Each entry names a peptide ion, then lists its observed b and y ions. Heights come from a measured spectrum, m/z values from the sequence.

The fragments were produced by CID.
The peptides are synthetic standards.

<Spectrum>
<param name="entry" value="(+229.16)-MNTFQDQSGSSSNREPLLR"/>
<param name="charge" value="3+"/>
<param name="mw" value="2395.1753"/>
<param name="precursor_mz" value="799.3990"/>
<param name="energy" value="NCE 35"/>
<mass_to_charge>288.203 361.211 392.245 401.287 449.267 475.254 498.340 536.299 576.301 579.815 608.326 627.382 651.842 715.871 723.370 773.384 783.484 837.414 851.428 897.526 910.948 949.929 961.472 966.455 984.559 998.455 1018.493 1054.997 1094.514 1111.539 1158.623 1181.546 1238.567 1325.599 1412.631 1430.735</mass_to_charge>
<intensity>2 6 2 1 1 11 60 1 15 2 5 10 3 100 21 11 11 7 15 2 5 85 8 92 2 4 26 21 7 52 1 4 3 2 1 2</intensity>
<ion>"y2+" "b1+" "y6++" "y3+" "y7++" "b2+" "y4+" "y9++" "b3+" "y10++" "y11++" "y5+" "y12++" "y13++" "b4+" "y14++" "y6+" "y15++" "b5+" "y7+" "y16++" "b15++" "y17++" "b6+" "y8+" "b16++" "y18++" "b17++" "b7+" "b18++" "y10+" "b8+" "b9+" "b10+" "b11+" "y13+"</ion>
</Spectrum>

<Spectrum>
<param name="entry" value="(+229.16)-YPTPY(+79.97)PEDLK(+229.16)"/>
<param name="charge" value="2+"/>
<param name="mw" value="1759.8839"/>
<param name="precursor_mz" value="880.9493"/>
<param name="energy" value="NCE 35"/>
<mass_to_charge>376.276 393.234 489.360 490.286 585.786 591.334 604.387 636.310 684.836 733.429 830.482 931.416 1073.512 1157.512 1170.565 1271.612 1272.539 1368.665 1385.623</mass_to_charge>
<intensity>18 83 81 19 18 96 11 2 8 1 25 5 10 4 100 13 42 44 9</intensity>
<ion>"y1+" "b1+" "y2+" "b2+" "y7++" "b3+" "y3+" "y8++" "y9++" "y4+" "y5+" "b5+" "y6+" "b7+" "y7+" "y8+" "b8+" "y9+" "b9+"</ion>
</Spectrum>

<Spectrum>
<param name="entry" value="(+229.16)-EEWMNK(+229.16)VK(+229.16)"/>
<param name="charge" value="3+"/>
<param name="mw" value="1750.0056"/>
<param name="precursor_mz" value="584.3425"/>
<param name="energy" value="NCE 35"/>
<mass_to_charge>188.642 359.213 376.276 416.805 473.826 475.344 488.255 539.346 632.386 638.842 674.335 688.376 696.907 805.375 832.602 919.418 946.645</mass_to_charge>
<intensity>1 24 50 14 20 23 46 27 100 60 32 41 86 11 5 9 2</intensity>
<ion>"y1++" "b1+" "y1+" "y3++" "y4++" "y2+" "b2+" "y5++" "y6++" "b6++" "b3+" "b7++" "y7++" "b4+" "y3+" "b5+" "y4+"</ion>
</Spectrum>

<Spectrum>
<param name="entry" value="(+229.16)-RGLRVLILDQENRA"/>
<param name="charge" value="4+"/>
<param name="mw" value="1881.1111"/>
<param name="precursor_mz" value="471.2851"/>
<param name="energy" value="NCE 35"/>
<mass_to_charge>238.164 271.187 309.154 346.576 356.743 360.199 384.271 386.271 422.613 423.209 442.921 443.293 462.819 465.300 489.242 499.623 508.314 519.361 546.328 575.903 585.828 617.300 633.416 697.446 732.327 761.967</mass_to_charge>
<intensity>1 1 5 6 2 12 13 4 100 27 3 9 24 10 11 4 11 10 2 13 2 16 16 4 7 1</intensity>
<ion>"b4+++" "b5+++" "y5++" "b7+++" "b4++" "y3+" "b8+++" "b1+" "b9+++" "y7++" "y11+++" "b2+" "b6++" "b10+++" "y4+" "y13+++" "b11+++" "b7++" "b12+++" "b8++" "y10++" "y5+" "b9++" "b10++" "y6+" "b11++"</ion>
</Spectrum>

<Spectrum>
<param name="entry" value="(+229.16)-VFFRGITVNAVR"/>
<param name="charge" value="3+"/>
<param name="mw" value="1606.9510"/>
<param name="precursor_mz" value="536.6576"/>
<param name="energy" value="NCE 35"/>
<mass_to_charge>173.116 175.119 230.137 274.187 329.239 330.195 345.224 390.242 415.248 418.753 459.267 475.295 476.307 493.299 525.819 558.336 566.833 575.353 623.375 632.374 640.367 659.383 667.893 717.427 772.468 829.489 1334.778</mass_to_charge>
<intensity>2 21 10 2 8 2 4 26 1 5 23 4 16 4 12 19 3 17 19 100 33 48 98 97 7 36 2</intensity>
<ion>"y3++" "y1+" "y4++" "y2+" "b1+" "y6++" "y3+" "b4++" "y8++" "b5++" "y4+" "b6++" "b2+" "y9++" "b7++" "y5+" "y10++" "b8++" "b3+" "b9++" "y11++" "y6+" "b10++" "b11++" "y7+" "y8+" "b10+"</ion>
</Spectrum>

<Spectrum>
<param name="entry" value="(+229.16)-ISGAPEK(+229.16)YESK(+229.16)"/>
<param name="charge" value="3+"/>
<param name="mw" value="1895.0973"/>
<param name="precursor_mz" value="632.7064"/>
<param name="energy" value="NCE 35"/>
<mass_to_charge>188.642 343.254 376.276 430.286 463.308 487.308 556.839 558.345 571.353 592.350 621.361 652.884 655.398 669.887 705.406 717.406 733.916 755.414 760.922 777.432 784.440 1112.672 1338.767</mass_to_charge>
<intensity>2 14 7 8 23 9 53 31 13 14 2 11 1 52 9 34 23 15 8 100 17 1 2</intensity>
<ion>"y1++" "b1+" "y1+" "b2+" "y2+" "b3+" "y5++" "b4+" "b7++" "y3+" "y6++" "b8++" "b5+" "y7++" "y8++" "b9++" "y9++" "y4+" "b10++" "y10++" "b6+" "y5+" "y7+"</ion>
</Spectrum>

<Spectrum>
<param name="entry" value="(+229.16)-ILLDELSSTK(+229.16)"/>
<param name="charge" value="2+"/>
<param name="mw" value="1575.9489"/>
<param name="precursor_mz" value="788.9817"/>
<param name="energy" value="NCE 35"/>
<mass_to_charge>343.254 376.276 456.338 477.323 564.355 569.422 651.387 684.449 764.472 813.492 893.514 926.576 1008.541 1013.608 1100.640 1121.625 1201.688 1234.709</mass_to_charge>
<intensity>31 16 35 11 20 23 42 100 33 36 79 29 49 16 4 41 4 56</intensity>
<ion>"b1+" "y1+" "b2+" "y2+" "y3+" "b3+" "y4+" "b4+" "y5+" "b5+" "y6+" "b6+" "y7+" "b7+" "b8+" "y8+" "b9+" "y9+"</ion>
</Spectrum>